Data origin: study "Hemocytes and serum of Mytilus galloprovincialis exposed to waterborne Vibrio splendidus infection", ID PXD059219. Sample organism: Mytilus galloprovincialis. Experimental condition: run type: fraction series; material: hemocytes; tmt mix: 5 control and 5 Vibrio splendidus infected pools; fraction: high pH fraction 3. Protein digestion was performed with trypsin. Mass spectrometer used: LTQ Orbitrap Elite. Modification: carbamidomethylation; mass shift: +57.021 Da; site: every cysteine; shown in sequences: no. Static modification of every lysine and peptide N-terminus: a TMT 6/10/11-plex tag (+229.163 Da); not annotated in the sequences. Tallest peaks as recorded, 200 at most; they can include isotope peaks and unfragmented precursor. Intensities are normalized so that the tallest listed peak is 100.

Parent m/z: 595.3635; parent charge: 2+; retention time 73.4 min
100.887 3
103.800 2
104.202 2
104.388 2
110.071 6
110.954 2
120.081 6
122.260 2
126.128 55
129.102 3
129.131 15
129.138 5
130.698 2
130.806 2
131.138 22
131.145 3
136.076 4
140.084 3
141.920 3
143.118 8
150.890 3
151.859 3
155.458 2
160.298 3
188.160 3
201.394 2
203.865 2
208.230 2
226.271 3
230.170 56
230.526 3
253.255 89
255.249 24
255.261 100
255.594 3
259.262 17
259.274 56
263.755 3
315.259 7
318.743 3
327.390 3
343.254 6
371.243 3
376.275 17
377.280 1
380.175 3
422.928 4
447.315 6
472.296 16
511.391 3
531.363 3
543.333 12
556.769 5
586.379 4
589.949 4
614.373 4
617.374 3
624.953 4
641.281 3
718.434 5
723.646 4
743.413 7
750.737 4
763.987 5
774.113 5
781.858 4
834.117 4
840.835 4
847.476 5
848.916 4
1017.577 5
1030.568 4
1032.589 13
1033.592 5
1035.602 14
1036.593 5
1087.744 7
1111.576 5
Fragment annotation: 376.275 (y(1) +K); 447.315 (y(2) +A); 718.434 (y(5) +AAE); 847.476 (y(6) +E); 343.254 (b(1) +L); 472.296 (b(2) +E); 543.333 (b(3) +A); 614.373 (b(4) +A); 743.413 (b(5) +E); 315.259 (a(1)); 586.379 (a(4)); 230.170 (tag ion); 126.128 (reporter); 129.131 (reporter); 129.138 (reporter); 131.138 (reporter); 131.145 (reporter); 377.280 (y(1) isotope)
First choice: LEAAEAK [90%]
Mods: only the fixed ones
Calculated monoisotopic mass: 1188.7120 Da
Error: +0.4 ppm
Matched intensity: 33%
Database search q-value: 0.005
Order not fixed by the main ion series: none